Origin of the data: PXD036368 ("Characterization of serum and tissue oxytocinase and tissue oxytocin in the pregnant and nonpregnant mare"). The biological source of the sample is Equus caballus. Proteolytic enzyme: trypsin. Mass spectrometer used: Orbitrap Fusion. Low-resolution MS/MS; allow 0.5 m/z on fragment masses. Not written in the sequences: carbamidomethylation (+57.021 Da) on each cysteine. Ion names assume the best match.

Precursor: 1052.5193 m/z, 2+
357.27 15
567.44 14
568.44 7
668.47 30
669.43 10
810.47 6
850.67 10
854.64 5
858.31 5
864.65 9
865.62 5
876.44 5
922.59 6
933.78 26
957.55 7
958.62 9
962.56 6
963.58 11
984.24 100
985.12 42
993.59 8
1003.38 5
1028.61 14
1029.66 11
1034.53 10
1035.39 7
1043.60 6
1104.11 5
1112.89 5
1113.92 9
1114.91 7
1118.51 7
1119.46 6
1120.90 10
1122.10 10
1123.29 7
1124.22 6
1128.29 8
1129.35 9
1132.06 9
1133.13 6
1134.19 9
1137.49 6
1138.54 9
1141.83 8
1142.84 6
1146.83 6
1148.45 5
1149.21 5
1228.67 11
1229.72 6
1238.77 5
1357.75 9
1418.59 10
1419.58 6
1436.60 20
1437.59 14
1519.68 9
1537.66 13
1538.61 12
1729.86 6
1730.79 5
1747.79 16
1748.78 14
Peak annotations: 357.27 y3, 567.44 y5, 668.47 y6, 810.47 y8, 957.55 y9, 1028.61 y10, 1141.83 y11, 1228.67 y12, 1357.75 y13, 876.44 b8, 963.58 b9, 1436.60 b14, 1537.66 b15, 1747.79 b17, 858.31 b8-H2O, 1418.59 b14-H2O, 1519.68 b15-H2O, 1729.86 b17-H2O, 1043.60 parent-H2O^2, 568.44 y5 13C, 669.43 y6 13C, 1029.66 y10 13C, 1142.84 y11 13C, 1229.72 y12 13C, 1419.58 b14-H2O 13C, 1437.59 b14 13C, 1538.61 b15 13C, 1748.78 b17 13C
Peptide call: GTDECAIESIAM(ox)AATPIPKL
How sure: very likely, 90%
PTMs: oxidation on M12
Formula: C89H150N22O32S2
Precursor mass error: +0.6 ppm
Cleavages seen: 9 of 19
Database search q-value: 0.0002
Stretches of unproven order: G1-I7, P16-I17, P18-L20